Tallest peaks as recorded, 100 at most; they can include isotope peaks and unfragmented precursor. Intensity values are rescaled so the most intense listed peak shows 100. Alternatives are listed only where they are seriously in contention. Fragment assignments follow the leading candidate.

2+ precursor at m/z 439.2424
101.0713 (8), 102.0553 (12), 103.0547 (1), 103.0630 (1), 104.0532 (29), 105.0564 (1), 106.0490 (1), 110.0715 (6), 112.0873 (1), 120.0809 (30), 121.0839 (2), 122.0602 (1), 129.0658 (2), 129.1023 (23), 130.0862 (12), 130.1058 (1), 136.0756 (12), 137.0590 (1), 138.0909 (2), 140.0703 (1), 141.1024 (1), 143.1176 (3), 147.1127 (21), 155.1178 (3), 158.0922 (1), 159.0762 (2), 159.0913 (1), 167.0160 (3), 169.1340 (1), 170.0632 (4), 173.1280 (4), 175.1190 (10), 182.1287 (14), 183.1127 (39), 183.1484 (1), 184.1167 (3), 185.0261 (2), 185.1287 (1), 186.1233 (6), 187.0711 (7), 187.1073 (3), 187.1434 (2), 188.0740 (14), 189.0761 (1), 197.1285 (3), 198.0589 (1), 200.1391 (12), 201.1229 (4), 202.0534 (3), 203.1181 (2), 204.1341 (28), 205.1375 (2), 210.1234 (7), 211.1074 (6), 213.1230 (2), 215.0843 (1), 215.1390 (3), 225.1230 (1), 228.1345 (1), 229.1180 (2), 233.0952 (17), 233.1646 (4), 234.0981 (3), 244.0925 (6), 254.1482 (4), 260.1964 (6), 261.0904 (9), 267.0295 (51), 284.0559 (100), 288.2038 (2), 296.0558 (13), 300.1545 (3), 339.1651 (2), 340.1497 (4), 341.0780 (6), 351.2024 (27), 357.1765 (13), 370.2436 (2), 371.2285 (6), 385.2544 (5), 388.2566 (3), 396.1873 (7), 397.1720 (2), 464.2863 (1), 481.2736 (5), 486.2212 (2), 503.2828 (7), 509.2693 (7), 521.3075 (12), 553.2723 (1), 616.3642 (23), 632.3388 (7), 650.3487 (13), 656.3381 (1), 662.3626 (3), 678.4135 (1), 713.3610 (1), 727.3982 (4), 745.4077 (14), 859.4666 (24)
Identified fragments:
147.1127  y1
204.1341  y2
351.2024  y3
464.2863  y4
521.3075  y5
650.3487  y6
228.1345  b2
357.1765  b3
129.1023  y1-H2O
130.0862  y1-NH3
186.1233  y2-H2O
187.1073  y2-NH3
632.3388  y6-H2O
210.1234  b2-H2O
211.1074  b2-NH3
339.1651  b3-H2O
340.1497  b3-NH3
396.1873  b4-H2O
397.1720  b4-NH3
509.2693  b5-H2O
656.3381  b6-H2O
713.3610  b7-H2O
101.0713  a1
200.1391  a2
300.1545  internal-EGI
102.0553  E immonium
120.0809  F immonium
121.0839  F immonium isotope
130.1058  y1-H2O isotope
205.1375  y2 isotope
Candidates, best first:
1. QVEGIFGK [99%]
Mass error: -0.3 ppm
Intensity explained: 34%
Bond coverage: 6 of 7
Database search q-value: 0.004
Residues the ladder does not order: Q1-V2

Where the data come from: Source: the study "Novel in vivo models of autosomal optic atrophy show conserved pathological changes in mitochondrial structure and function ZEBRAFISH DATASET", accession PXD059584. Source organism: Danio rerio. Experimental condition: material: larval heads. The proteins underwent trypsin digestion. Tandem mass spectra were obtained on Q Exactive. The software merged each recognised isotope cluster into one peak at charge 1.